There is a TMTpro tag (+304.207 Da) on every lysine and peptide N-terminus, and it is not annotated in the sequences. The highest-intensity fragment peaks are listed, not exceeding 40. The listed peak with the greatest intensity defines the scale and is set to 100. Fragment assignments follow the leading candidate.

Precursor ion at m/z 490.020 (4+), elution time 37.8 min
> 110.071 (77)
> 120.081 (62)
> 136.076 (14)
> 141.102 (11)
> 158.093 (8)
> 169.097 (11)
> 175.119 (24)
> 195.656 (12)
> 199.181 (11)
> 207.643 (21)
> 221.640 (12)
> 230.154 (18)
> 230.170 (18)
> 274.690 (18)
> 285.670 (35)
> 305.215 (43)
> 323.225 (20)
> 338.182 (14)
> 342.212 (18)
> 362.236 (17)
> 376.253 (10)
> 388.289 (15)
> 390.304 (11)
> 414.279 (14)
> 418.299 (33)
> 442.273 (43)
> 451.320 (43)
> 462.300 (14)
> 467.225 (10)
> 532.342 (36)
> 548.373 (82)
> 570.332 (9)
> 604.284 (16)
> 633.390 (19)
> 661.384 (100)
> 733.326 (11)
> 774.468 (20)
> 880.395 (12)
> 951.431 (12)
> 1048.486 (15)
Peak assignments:
175.119,y1+ +R
338.182,y2+ +Y
467.225,y3+ +E
604.284,y4+ +H
733.326,y5+ +E
880.395,y6+ +F
951.431,y7+ +A
1048.486,y8+ +P
442.273,b1+ +H
221.640,b1++
570.332,b2+ +Q
285.670,b2++
342.212,b3++ +L
158.093,y1-NH3+
414.279,a1+
141.102,PA-CO internal
169.097,PA internal
110.071,immonium H
120.081,immonium F
136.076,immonium Y
305.215,tag ion
ID: HQLILPAFEHEYR
Confidence in the match: secure
Competing matches: none in contention
Elemental formula: C85[13C]7H138N22[15N]2O23
Calculated mass: 1956.0542 Da
Backbone bonds with an ion: 11 of 12
Observed mass: 1956.051 Da

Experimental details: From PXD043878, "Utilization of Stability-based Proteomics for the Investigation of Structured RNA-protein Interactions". The sample was obtained from Homo sapiens. The sample: strain: LNCaP; material: nuclear lysate. Proteolytic enzyme: trypsin. Fragmentation: HCD; instrument: Orbitrap Exploris 480.